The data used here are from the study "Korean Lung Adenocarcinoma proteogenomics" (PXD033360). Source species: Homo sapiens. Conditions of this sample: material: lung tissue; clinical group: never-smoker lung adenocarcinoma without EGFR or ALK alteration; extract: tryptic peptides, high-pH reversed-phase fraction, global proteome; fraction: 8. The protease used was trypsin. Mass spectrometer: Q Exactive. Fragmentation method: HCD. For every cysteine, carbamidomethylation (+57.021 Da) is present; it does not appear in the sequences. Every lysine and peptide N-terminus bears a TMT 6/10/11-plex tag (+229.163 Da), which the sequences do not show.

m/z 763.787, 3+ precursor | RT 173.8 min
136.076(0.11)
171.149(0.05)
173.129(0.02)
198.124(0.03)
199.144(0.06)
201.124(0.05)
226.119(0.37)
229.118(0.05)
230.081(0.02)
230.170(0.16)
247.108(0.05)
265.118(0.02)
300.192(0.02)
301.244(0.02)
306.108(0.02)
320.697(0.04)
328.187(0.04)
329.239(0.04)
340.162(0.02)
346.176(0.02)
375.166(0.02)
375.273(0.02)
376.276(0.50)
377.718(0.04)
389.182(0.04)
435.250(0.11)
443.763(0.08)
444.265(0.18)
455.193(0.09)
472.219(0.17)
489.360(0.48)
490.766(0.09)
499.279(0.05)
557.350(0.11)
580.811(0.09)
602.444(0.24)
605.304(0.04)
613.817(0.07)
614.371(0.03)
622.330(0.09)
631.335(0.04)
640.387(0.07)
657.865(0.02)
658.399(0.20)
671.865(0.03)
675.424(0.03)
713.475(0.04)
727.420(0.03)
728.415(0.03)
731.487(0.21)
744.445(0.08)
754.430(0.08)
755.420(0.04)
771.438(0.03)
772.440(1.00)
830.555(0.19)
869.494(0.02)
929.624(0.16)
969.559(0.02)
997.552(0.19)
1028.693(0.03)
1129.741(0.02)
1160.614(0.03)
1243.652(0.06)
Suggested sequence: VDLTNPQYTVVVEIIK - 99%
Modified residues: only the fixed ones | Explained intensity: 79% | Cleavages seen: 15 of 15 | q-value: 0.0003 | From protein: THUMP domain-containing protein 1 (THUMPD1, Q9NXG2) | Protein positions: 230-245 | Taxon: Homo sapiens | Measured neutral mass: 2288.339 Da | Order taken from the database: none
Peak assignments:
- 772.440: b5
- 376.276: y1
- 489.360: y2
- 226.119: internal PQ
- 602.444: y3
- 731.487: y4
- 658.399: b4
- 997.552: b7
- 830.555: y5
- 444.265: b2
- 230.170: cleaved tag
- 929.624: y6
- 557.350: b3
- 136.076: immonium Y
- 754.430: b5-18
- 744.445: a5
- 640.387: b4-18
- 199.144: internal VV
- 1243.652: b9-18
- 229.118: internal DL
- 171.149: internal VV-28
- 201.124: internal TV
- 247.108: internal YT-18
- 328.187: internal VVE
- 755.420: b5-17
- 713.475: y4-18
- 329.239: b1
- 389.182: internal PQY
- 1160.614: b8
- 1028.693: y7
- 198.124: internal PQ-28
- 969.559: a7
- 340.162: internal NPQ
- 1129.741: y8
- 265.118: internal YT
- 300.192: internal TVV
- 173.129: internal TV-28
- 869.494: b6
- 301.244: a1